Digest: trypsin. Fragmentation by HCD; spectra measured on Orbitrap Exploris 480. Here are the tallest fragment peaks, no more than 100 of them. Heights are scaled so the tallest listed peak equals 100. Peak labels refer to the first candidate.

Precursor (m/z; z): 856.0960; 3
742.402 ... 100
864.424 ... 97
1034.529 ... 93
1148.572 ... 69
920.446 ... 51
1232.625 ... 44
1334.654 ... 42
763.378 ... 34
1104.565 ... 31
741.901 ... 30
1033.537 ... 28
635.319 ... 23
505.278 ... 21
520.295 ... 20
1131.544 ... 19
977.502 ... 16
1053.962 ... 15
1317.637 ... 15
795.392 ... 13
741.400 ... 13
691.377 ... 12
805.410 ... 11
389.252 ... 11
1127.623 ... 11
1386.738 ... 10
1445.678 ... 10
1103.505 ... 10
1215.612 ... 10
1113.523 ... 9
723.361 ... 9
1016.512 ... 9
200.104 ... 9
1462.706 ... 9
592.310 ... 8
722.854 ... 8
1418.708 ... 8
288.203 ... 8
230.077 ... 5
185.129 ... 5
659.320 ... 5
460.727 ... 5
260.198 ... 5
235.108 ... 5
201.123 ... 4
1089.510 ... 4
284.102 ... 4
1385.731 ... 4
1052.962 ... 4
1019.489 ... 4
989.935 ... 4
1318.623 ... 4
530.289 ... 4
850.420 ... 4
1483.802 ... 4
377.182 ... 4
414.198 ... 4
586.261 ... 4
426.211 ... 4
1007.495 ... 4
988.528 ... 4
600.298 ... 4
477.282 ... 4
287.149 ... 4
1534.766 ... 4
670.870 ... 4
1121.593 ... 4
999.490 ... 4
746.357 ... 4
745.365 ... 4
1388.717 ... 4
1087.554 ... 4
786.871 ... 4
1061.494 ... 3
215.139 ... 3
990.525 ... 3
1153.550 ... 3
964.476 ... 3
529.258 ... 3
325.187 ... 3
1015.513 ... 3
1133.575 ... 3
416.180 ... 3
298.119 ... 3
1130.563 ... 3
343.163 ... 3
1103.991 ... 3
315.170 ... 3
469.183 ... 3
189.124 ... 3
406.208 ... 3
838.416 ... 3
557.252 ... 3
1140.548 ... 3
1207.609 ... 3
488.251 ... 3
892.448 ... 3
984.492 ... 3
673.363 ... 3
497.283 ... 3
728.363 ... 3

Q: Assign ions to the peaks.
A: 288.203 y2, 389.252 y3, 520.295 y4, 635.319 y5, 763.378 y6, 864.424 y7, 977.502 y8, 1034.529 y9, 1148.572 y10, 1334.654 y11, 1462.706 y12, 406.208 b3, 505.278 b4, 592.310 b5, 691.377 b6, 920.446 b8, 460.727 b8^2+, 1033.537 b9, 1104.565 b10, 1232.625 b11, 1418.708 b12, 795.392 b14^2+, 1089.510 b19^2+, 745.365 y6-H2O, 746.357 y6-NH3, 1130.563 y10-H2O, 1131.544 y10-NH3, 1317.637 y11-NH3, 659.320 y11-NH3^2+, 1445.678 y12-NH3, 722.854 y12-H2O^2+, 488.251 b4-NH3, 673.363 b6-H2O, 1015.513 b9-H2O, 1016.512 b9-NH3, 1215.612 b11-NH3, 786.871 b14-NH3^2+, 477.282 a4, 892.448 a8, 850.420 precursor-NH3^3+, 185.129 LA internal, 200.104 AQ internal, 215.139 LT internal, 230.077 ND internal, 343.163 NDL internal, 377.182 YNV internal, 414.198 NDLA internal, 416.180 SVND internal, 723.361 y12-H2O^2+ M+1

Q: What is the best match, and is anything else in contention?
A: KYNVSVNDLAQWNGLTQDMTLR [0.99]

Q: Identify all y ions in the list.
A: y2, y3, y4, y5, y6, y7, y8, y9, y10, y11 and y12.

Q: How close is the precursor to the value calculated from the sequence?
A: Error in ppm: +0.6 (calculated m/z 856.0955).